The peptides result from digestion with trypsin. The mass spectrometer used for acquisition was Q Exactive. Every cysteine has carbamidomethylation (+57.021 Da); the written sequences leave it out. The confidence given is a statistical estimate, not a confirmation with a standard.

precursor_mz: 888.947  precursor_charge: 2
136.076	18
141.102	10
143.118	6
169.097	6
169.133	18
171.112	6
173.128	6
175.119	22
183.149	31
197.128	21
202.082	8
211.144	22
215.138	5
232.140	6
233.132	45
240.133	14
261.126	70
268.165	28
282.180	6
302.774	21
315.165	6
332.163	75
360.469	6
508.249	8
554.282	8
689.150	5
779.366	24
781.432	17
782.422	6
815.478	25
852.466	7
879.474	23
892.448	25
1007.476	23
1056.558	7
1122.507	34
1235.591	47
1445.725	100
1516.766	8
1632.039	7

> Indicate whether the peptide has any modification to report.
Yes. Modification list: oxidation on M1.

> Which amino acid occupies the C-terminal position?
That is arginine (R).

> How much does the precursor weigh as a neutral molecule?
First m/z − 1.00728, then × 2: 1775.879 Da.

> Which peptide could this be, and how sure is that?
1. M(ox)IAPILDDIAAEFEGR: 0.99

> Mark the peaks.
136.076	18 [unassigned]
141.102	10 [int AP-CO]
143.118	6 [unassigned]
169.097	6 [int AP]
169.133	18 [unassigned]
171.112	6 [unassigned]
173.128	6 [unassigned]
175.119	22 [y1]
183.149	31 [int PI-CO]
197.128	21 [b2-CH4SO]
202.082	8 [unassigned]
211.144	22 [int PI]
215.138	5 [unassigned]
232.140	6 [y2]
233.132	45 [a2]
240.133	14 [unassigned]
261.126	70 [b2]
268.165	28 [b3-CH4SO]
282.180	6 [int IAP]
302.774	21 [unassigned]
315.165	6 [unassigned]
332.163	75 [b3]
360.469	6 [unassigned]
508.249	8 [y4]
554.282	8 [int PILDD]
689.150	5 [unassigned]
779.366	24 [y7]
781.432	17 [unassigned]
782.422	6 [unassigned]
815.478	25 [unassigned]
852.466	7 [unassigned]
879.474	23 [unassigned]
892.448	25 [y8]
1007.476	23 [y9]
1056.558	7 [unassigned]
1122.507	34 [y10]
1235.591	47 [y11]
1445.725	100 [y13]
1516.766	8 [y14]
1632.039	7 [unassigned]

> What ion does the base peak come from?
m/z: 1445.725 | Ion: y13 | Description: the last 13 residues (PILDDIAAEFEGR), charge 1+

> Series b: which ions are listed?
b2 and b3.

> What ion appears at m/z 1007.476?
Ion: y9. m/z: 1007.476. Corresponds to the last 9 residues (DIAAEFEGR), charge 1+.